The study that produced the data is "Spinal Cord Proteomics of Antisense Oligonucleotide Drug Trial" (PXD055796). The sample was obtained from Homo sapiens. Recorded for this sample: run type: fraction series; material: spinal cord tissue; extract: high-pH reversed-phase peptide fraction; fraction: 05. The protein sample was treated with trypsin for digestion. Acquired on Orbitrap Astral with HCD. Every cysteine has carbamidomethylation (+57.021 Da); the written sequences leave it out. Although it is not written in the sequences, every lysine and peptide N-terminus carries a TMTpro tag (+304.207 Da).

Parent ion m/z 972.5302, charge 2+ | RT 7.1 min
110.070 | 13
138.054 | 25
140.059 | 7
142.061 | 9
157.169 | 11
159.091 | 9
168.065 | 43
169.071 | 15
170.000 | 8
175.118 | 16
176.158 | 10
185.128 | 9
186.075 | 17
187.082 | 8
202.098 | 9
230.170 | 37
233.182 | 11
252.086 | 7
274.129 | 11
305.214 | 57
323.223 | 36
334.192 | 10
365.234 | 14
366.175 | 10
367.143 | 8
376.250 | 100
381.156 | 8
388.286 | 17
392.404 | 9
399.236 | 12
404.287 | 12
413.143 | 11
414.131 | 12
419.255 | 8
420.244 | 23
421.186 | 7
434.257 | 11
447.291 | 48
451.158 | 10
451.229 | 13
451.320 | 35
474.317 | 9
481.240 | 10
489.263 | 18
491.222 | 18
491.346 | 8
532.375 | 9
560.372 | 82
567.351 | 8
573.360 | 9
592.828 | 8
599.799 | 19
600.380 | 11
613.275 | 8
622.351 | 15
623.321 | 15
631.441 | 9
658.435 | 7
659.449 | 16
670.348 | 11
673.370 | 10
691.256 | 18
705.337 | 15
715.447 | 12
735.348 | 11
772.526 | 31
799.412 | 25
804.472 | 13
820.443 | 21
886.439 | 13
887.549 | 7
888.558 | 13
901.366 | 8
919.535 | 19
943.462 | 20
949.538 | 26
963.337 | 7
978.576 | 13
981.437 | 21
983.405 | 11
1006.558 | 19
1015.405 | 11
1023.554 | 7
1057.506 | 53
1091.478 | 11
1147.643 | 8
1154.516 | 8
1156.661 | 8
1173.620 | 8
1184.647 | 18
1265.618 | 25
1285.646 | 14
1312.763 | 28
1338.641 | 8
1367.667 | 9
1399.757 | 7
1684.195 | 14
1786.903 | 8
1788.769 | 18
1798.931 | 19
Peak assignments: 305.21 is cleaved tag | 376.25 is b1 | 447.29 is b2 | 451.32 is y1 | 532.38 is a3 | 560.37 is b3 | 631.44 is a4 | 659.45 is b4 | 772.53 is b5 | 799.41 is y4 | 886.44 is y5 | 887.55 is b6 | 943.46 is y6 | 1057.51 is y7 | 1154.52 is y8-H2O | 1184.65 is b10-H2O | 1367.67 is y10-NH3
Best match: AALVIDNGSGMCK
Probability correct: 0.99
Runners-up: none found
Elemental formula: C70[13C]14H144N18[15N]4O25S2 | Calculated mass: 1943.0465 Da | Share of listed intensity explained: 33% | Bond coverage: 10 of 12 | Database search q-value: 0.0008 | Source protein: Actin, cytoplasmic 2 (ACTG1, P63261) | Residues: 6-18 | Order not fixed by the main ion series: G10-C12